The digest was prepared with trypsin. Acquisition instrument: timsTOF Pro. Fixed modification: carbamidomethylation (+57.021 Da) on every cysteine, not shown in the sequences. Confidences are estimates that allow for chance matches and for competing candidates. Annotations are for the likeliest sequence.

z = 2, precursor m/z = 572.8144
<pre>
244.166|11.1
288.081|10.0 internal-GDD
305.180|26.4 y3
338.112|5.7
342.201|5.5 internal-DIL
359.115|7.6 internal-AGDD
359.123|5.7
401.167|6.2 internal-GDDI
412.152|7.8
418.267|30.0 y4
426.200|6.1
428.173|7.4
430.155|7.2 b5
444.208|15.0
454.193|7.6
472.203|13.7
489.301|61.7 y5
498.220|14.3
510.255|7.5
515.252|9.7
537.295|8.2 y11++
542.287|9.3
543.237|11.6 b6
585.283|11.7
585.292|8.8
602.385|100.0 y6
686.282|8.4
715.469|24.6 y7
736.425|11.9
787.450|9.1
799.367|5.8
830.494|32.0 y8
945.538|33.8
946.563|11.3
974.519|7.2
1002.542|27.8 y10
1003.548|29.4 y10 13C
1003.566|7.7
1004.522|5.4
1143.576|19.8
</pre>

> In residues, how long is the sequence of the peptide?
Residues: 12.

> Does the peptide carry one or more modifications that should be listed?
No, nothing to report.

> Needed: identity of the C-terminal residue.
That is lysine (K).

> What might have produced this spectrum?
* AAGDDILALSAK | confident, 99%

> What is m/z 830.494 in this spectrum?
The signal at m/z 830.494 corresponds to y8, namely the last 8 residues (DILALSAK), charge 1+.

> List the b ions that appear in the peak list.
b5 and b6.

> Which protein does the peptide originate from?
TonB-dependent receptor (CCNA_02048, A0A0H3C9P0), residues 72 to 83.

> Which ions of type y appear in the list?
y3, y4, y5, y6, y7, y8, y10 and y11.